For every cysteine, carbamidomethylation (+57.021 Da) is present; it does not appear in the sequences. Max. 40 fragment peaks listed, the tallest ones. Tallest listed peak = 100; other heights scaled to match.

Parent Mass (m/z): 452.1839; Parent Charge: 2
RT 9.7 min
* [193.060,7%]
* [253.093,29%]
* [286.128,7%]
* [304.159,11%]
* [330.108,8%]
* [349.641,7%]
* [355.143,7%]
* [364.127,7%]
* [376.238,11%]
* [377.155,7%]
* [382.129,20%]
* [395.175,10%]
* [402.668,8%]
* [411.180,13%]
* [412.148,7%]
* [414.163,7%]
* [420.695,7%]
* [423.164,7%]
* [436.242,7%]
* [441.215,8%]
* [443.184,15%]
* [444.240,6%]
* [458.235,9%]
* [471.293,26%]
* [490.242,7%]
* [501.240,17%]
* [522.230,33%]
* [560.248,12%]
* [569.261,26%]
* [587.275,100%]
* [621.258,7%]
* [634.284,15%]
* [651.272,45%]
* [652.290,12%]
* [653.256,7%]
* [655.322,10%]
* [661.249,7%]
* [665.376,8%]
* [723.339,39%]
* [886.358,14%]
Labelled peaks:
- b2+, 253.093
- y2+, 304.159
- b3-H2O+, 364.127
- b3+, 382.129
- y4-CH4SO+, 458.235
- y4+, 522.230
- y5-CH4SO+, 587.275
- y5+, 651.272
Hits:
  DHEAM[+15.9949]ER, 0.95
Mods: oxidation on M5
Share of listed intensity explained: 42%
Bond coverage: 3 of 6
Source protein: Carbamoyl phosphate synthase large chain (carB, Q9A4D6)
Species: Caulobacter vibrioides
Neutral mass: 902.353 Da

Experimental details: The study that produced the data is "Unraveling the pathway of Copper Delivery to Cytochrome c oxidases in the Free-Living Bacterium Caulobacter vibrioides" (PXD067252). This sample is of Caulobacter vibrioides NA1000 origin. Experimental condition: strain: NA1000; material: whole cells. Peptides were generated by digestion with trypsin. Recorded on timsTOF Pro.